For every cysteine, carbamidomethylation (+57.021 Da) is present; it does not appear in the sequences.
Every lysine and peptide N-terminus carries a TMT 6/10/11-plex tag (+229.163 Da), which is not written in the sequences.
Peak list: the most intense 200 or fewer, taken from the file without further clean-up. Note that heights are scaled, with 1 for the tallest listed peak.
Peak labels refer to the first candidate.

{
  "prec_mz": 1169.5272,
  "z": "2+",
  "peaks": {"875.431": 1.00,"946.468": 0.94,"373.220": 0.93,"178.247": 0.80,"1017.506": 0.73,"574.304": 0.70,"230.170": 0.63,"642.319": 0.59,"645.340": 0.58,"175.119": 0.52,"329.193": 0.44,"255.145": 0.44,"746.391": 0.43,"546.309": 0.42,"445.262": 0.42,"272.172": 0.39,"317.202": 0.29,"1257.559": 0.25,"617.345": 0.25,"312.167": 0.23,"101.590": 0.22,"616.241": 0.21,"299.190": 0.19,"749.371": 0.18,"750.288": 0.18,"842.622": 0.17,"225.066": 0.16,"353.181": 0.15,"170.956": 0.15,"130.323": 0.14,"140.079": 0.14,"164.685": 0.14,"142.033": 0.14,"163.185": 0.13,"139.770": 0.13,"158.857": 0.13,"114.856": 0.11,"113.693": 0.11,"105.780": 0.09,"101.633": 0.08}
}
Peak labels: 175.119 = y1, 272.172 = y2, 373.220 = y3, 317.202 = b1, 445.262 = b2, 574.304 = b3, 645.340 = b4, 746.391 = b5, 875.431 = b6, 946.468 = b7, 1017.506 = b8, 255.145 = y2-17, 642.319 = y6-64, 1257.559 = y12-64, 546.309 = a3, 617.345 = a4, 616.241 = int PSCVGD, 230.170 = whole tag
Peptide matches:
1. SQEATEAAPSCVGDM[Oxidation]ADTPR (99%)
Calculated monoisotopic mass: 2337.0416 Da
Mass error: -0.7 ppm
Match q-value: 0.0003
Protein: Septin-9 (SEPTIN9, Q9UHD8)
Species: Homo sapiens
Neutral mass: 2337.040 Da

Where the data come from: Taxon: Homo sapiens. Sample details: material: secretome (cell culture supernatant). Peptides were generated by digestion with trypsin. Spectra were acquired on Q Exactive.